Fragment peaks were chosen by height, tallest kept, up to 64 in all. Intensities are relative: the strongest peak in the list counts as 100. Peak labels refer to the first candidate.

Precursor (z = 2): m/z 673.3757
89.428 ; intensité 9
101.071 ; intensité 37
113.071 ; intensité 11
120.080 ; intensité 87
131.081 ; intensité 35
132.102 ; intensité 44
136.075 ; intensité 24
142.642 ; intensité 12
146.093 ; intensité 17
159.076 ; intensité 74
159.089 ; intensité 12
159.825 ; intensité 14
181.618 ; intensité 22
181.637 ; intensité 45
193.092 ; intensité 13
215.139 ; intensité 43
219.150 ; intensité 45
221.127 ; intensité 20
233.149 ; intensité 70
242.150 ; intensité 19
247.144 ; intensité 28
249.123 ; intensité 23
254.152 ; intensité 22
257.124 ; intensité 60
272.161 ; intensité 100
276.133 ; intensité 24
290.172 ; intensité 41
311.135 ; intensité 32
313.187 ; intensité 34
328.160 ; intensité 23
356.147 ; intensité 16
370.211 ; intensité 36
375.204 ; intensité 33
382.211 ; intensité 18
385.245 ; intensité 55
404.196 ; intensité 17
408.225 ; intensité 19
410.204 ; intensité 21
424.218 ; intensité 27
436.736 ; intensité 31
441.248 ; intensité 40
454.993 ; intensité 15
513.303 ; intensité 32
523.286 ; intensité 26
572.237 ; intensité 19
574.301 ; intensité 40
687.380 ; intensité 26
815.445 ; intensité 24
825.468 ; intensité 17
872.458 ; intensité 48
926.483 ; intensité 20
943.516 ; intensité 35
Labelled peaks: 132.10 = y(1), 233.15 = y(2), 290.17 = y(3), 247.14 = b(2), 375.20 = b(3), 574.30 = b(5), 687.38 = b(6), 815.45 = b(7), 872.46 = b(8), 943.52 = b(9), 215.14 = y(2)-18, 272.16 = y(3)-18, 385.25 = y(4)-18, 513.30 = y(6)-18, 926.48 = b(9)-17, 219.15 = a(2), 131.08 = int(GT-28), 159.08 = int(GT), 242.15 = int(LQ), 257.12 = int(QQ), 276.13 = int(FQ), 313.19 = int(QAL), 328.16 = int(QQA), 370.21 = int(ALQG), 404.20 = int(FQQ), 441.25 = int(QQAL), 101.07 = immonium Q, 120.08 = immonium F
Peptide: VFQQALQGAIGTL
Confidence in the match: fairly confident
Also possible: VFQQALQGALGTL [doubtful]
These differ only by I and L, which have the same mass.
Modified residues: none
Molecular formula: C61H100N16O18
Monoisotopic mass: 1344.7402 Da
Precursor error: -2.5 ppm
Matched intensity: 71%
Bonds covered: 10 of 12
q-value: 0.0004
Organism: Arabidopsis thaliana
Observed mass: 1344.737 Da
Specificity: one end was not made by the enzyme

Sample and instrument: Origin (species): Arabidopsis thaliana. Conditions of this sample: genotype: DCS1 overexpression (YFP tag); treatment: immunoprecipitation bait DCS1 (YFP tag). The protein sample was treated with trypsin for digestion. Mass spectrometer: Orbitrap Fusion. Fragmentation method: HCD.